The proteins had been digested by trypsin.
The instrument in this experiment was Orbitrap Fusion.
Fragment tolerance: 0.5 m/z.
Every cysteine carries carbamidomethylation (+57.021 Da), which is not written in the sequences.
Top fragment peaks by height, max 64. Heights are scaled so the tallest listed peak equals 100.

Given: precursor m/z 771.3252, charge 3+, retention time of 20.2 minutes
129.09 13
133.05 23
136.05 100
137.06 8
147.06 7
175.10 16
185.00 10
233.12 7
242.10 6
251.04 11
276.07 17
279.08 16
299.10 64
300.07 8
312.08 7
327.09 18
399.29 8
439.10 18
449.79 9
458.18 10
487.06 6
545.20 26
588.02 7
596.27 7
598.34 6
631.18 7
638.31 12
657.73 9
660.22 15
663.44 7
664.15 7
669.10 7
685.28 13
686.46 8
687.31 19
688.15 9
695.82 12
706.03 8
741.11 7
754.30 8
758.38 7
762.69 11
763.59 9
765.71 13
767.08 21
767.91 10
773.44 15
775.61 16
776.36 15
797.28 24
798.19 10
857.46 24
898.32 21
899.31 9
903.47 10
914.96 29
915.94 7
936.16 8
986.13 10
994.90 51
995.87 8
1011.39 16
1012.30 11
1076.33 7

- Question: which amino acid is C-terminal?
  Arginine, i.e. R.

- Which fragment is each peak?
  136.05 immonium Y
175.10 y1
251.04 a2
279.08 b2
312.08 y2
545.20 y8++
638.31 y10++
685.28 y5
686.46 y5 M+1
767.08 y12++

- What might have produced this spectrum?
  YDETTGICPEGDECPYLHR
P(correct): 99%
Competing matches: none in contention

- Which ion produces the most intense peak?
  m/z 136.05, ion immonium Y, the immonium ion of tyrosine.

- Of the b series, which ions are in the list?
  b2.

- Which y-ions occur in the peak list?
  y1, y2, y5, y8, y10 and y12.

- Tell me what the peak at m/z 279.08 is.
  m/z 279.08, ion b2, the first 2 residues (YD), charge 1+.